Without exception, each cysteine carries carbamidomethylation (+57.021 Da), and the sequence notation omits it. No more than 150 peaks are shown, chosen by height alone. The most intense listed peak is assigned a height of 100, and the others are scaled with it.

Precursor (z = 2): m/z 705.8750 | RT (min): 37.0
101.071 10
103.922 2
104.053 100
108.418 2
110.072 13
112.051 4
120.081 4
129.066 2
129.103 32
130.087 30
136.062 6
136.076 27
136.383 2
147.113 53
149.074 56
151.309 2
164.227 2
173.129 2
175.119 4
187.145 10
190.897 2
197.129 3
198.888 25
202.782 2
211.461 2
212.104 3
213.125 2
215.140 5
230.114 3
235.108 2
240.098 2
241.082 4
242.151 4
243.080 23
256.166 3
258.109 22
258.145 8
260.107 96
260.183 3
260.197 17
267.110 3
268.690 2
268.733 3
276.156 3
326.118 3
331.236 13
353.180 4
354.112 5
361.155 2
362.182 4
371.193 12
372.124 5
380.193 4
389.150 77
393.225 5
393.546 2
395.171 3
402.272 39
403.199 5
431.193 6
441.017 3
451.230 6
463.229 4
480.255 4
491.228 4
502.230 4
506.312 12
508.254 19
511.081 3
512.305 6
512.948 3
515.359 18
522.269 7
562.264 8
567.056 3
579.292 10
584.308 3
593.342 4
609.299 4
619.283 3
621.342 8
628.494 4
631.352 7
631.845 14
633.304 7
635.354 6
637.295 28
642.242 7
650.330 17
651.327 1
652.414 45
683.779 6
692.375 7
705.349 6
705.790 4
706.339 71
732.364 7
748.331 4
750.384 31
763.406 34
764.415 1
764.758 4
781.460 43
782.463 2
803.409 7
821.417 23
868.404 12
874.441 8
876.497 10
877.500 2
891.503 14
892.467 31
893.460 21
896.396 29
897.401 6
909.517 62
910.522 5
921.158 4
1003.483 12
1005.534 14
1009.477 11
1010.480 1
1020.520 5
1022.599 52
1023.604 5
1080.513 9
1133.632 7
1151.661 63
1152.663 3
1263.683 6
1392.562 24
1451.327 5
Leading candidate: MQEIQEHIAAIK (very high, 99%)
Modifications: none
Precursor mass error: +1.2 ppm
Explained intensity: 55%
Cleavages seen: 10 of 11
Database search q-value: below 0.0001
Measured neutral mass: 1409.735 Da
Stretches of unproven order: M1-Q2
Peak labels: y1 at 147.113, y2 at 260.197, y3 at 331.236, y4 at 402.272, y5 at 515.359, y6 at 652.414, y7 at 781.460, y8 at 909.517, y9 at 1022.599, b2 at 260.107, b3 at 389.150, b4 at 502.230, b7 at 896.396, b8 at 1009.477, b9 at 1080.513, y1-H2O at 129.103, y1-NH3 at 130.087, y8-H2O at 891.503, y10-H2O at 1133.632, y11-H2O(2+) at 631.352, y11-NH3(2+) at 631.845, b2-NH3 at 243.080, b3-NH3 at 372.124, a3 at 361.155, a7 at 868.404, int. QE-CO at 230.114, int. QE-H2O at 240.098, int. IQ at 242.151, int. IAA at 256.166, int. QE at 258.109, int. EH at 267.110, int. QEI-H2O at 353.180, int. EHI-H2O at 362.182, int. QEI at 371.193, int. EHI at 380.193, int. HIAA at 393.225, int. QEH at 395.171, int. EHIA at 451.230, int. IQEH at 508.254, Imm-Q at 101.071, Imm-M at 104.053, Imm-H at 110.072, y7 13C at 782.463, b7 13C at 897.401, y8 13C at 910.522, b8 13C at 1010.480, y9 13C at 1023.604

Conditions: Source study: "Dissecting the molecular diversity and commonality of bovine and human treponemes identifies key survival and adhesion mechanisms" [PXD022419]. Sample conditions: organism: Treponema phagedenis; material: cell pellet. Peptides were generated by digestion with trypsin. The instrument was Q Exactive.